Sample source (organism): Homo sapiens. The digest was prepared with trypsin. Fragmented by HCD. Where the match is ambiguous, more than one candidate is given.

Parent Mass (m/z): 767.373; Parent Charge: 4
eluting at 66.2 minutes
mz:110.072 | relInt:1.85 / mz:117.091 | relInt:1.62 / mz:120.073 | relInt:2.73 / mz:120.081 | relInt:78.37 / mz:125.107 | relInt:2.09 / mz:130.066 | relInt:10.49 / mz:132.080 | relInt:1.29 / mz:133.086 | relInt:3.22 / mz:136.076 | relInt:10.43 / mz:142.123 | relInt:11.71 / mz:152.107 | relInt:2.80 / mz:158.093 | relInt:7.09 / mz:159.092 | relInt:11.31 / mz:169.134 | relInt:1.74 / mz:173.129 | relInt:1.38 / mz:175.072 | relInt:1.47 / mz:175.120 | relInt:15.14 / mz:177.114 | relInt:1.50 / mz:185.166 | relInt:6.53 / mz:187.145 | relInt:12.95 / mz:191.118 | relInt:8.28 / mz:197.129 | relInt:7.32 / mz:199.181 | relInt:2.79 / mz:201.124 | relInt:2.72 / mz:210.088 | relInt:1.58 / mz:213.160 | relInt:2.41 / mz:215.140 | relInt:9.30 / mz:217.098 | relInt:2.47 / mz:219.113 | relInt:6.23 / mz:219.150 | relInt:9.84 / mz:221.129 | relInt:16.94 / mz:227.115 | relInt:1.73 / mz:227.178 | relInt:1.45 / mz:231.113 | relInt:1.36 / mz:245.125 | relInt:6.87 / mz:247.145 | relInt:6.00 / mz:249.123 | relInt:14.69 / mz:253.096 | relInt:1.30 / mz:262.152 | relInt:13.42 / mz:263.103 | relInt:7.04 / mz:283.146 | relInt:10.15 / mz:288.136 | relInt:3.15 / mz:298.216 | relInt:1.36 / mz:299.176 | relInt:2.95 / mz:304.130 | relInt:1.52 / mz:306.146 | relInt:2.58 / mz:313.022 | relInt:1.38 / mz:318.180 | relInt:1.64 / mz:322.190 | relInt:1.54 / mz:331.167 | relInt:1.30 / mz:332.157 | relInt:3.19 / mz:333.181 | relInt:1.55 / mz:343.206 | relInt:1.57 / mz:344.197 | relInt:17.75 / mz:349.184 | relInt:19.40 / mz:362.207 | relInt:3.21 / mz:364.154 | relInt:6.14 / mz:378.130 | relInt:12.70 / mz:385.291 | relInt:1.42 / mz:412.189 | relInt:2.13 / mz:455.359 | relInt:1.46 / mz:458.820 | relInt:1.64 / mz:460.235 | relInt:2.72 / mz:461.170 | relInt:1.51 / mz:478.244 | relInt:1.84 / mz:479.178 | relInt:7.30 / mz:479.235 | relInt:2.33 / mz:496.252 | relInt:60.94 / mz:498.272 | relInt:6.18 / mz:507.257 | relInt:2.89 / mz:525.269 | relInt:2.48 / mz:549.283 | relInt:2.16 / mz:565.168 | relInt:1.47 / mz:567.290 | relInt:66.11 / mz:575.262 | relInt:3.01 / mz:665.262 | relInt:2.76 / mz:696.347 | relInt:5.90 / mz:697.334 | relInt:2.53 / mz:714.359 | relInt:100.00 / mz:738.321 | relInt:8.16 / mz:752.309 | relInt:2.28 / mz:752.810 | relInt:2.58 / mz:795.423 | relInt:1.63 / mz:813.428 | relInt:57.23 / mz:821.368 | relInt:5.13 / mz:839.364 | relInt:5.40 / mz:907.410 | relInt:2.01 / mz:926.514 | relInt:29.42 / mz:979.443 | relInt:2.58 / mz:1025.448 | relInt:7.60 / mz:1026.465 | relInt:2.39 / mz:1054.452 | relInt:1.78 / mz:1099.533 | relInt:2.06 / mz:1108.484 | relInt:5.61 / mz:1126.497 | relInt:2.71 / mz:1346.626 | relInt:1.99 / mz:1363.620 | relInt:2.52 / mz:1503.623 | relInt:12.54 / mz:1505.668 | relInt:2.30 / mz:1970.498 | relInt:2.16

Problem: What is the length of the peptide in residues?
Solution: The peptide is 25 residues long.

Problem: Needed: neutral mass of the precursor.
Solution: Computed: 3065.463 Da. Method: (m/z − 1.00728) × 4.

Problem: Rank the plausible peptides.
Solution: LTFYPPHQDYTWTFDDIIVFAFSSR
How sure: near certain, 99%

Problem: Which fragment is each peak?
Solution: 175.12 y1 +R, 262.15 y2 +S, 349.18 y3 +S, 496.25 y4 +F, 567.29 y5 +A, 714.36 y6 +F, 813.43 y7 +V, 926.51 y8 +I, 215.14 b2 +LT, 362.21 b3 +F, 525.27 b4 +Y, 1099.53 b9, 158.09 y1-NH3, 245.13 y2-NH3, 332.16 y3-NH3, 478.24 y4-H2O, 549.28 y5-H2O, 696.35 y6-H2O, 697.33 y6-NH3, 795.42 y7-H2O, 197.13 b2-H2O, 344.20 b3-H2O, 507.26 b4-H2O, 187.15 a2, 175.07 SS internal, 185.17 IV-CO internal, 191.12 FA-CO internal, 199.18 II-CO internal, 213.16 IV internal, 219.11 FA internal, 219.15 VF-CO internal, 221.13 TF-CO internal, 227.18 II internal, 231.11 TF-H2O internal, 247.15 VF internal, 249.12 TF internal, 263.10 FD internal, 288.14 TW internal, 306.15 AFS internal, 318.18 VFA internal, 364.15 TFD internal, 378.13 FDD internal, 412.19 TFY internal, 460.24 PPHQ internal, 479.18 TFDD internal, 575.26 PPHQD internal, 738.32 PPHQDY internal, 110.07 imm. H, 120.08 imm. F, 136.08 imm. Y, 159.09 imm. W

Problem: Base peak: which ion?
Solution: What appears at m/z 714.359 is y6, namely the last 6 residues (FAFSSR), charge 1+.

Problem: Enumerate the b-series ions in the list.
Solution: b2, b3, b4 and b9.

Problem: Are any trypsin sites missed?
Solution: None.

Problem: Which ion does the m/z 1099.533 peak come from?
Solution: m/z 1099.533 is labelled b9, which refers to the first 9 residues (LTFYPPHQD), charge 1+.